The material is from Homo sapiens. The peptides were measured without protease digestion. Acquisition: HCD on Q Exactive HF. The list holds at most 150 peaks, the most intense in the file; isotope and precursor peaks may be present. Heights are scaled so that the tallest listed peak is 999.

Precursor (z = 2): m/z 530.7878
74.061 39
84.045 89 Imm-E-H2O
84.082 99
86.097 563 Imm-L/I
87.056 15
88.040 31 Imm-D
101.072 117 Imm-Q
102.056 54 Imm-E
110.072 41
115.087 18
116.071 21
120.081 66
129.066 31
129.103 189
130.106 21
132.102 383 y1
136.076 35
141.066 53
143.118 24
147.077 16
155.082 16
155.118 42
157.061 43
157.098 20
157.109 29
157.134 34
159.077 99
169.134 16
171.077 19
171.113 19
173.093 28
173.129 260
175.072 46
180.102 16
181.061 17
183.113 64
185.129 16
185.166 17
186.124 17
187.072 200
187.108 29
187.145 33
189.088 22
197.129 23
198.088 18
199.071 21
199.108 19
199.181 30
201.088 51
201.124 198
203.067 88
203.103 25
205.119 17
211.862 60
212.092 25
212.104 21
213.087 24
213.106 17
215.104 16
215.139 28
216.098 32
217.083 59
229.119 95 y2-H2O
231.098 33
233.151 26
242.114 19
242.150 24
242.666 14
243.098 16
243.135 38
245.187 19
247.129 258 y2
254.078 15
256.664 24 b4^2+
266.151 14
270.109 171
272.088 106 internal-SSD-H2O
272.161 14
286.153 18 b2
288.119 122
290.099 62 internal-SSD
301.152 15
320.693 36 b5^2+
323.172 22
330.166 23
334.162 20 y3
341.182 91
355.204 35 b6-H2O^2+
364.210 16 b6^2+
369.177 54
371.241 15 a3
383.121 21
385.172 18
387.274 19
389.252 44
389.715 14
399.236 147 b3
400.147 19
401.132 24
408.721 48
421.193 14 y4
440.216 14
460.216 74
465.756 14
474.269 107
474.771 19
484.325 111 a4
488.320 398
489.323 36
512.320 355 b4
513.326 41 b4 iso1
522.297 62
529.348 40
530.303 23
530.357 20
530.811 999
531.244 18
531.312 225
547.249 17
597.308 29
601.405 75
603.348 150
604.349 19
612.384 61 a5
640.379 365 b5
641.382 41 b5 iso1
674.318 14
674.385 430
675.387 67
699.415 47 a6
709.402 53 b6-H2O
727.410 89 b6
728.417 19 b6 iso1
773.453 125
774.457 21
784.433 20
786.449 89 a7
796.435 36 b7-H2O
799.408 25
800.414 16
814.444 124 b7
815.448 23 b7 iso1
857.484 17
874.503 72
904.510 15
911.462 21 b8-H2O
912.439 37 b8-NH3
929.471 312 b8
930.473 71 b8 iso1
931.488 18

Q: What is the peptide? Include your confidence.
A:
- RELIQSSDL	0.98
Likely interfering peptide: GETVADVRTL [z=2] - b2 187.072, y2 233.151, b3 288.119, y3 389.252, y4 488.320, y5 603.348, y6 674.385, y7 773.453, y8 874.503